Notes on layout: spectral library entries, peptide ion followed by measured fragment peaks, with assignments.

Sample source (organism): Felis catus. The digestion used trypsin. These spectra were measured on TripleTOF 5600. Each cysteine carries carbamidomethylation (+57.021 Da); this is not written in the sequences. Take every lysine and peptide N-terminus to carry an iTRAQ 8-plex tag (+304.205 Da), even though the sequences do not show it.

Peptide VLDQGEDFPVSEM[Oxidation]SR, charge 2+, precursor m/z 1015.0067
141.092	12
143.107	13
147.107	10
158.092	9 = y1-NH3
175.119	9 = y1
201.183	17
304.222	13
305.208	16 = whole tag
345.199	9
376.247	10
404.279	100 = b1
437.378	11
470.283	10
470.319	15
471.314	20
517.360	18 = b2
517.381	16
625.277	9
632.388	46 = b3
632.403	15
632.414	38
740.369	10
757.394	17
760.440	19 = b4
776.377	11
808.437	11
817.468	11 = b5
821.367	15 = y7
821.412	11
840.400	12
904.448	28 = y8-CH4SO
904.477	28
904.502	26
946.515	12 = b6
950.497	9
950.948	12
968.418	17
968.464	23 = y8
968.500	17
982.942	21
983.008	62
1005.992	13 = parent-H2O++
1061.514	31
1061.553	46 = b7
1061.593	12
1158.518	10
1205.568	14
1208.549	10
1208.614	12 = b8
1208.657	11
1269.507	13
1316.596	22
1333.586	20 = y12-CH4SO
1333.692	9
1334.650	12
1380.626	14
1394.784	22
1397.573	11 = y12
1397.641	10
1404.719	14 = b10
1404.780	10
1448.616	21 = y13-CH4SO
1448.664	12
1964.951	73
Reliability: very strong

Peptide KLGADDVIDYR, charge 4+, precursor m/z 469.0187
110.070	7
129.072	5
136.074	12 = immonium Y
139.087	8
141.092	11
145.097	5
147.109	5
149.118	6
158.093	6 = y1-NH3
159.088	3
159.105	5
162.096	4
163.094	3
163.111	5
175.118	21 = y1
185.054	3
201.181	12
203.184	14
205.190	10
219.191	8
221.191	5
223.201	6
251.104	11
279.145	4
304.223	6
305.199	5
305.209	11 = whole tag
305.215	6
321.154	11 = y2-NH3
321.171	4
322.242	5
323.225	4
338.183	100 = y2
355.261	3
373.207	4
374.233	5
386.214	5
388.281	4
411.801	4
419.255	4
433.309	5
440.286	3
451.303	6
451.323	3
453.206	21 = y3
453.222	6
454.235	4
454.309	8 = b3++
472.200	4
533.301	3
546.368	5
566.287	7 = y4
566.312	5
567.301	7
631.417	3
665.360	4 = y5
737.504	30 = b1
850.580	8 = b2
900.467	5
904.481	7
949.629	3
1093.666	12 = b5
1208.692	19 = b6
1208.742	5
Reliability: very strong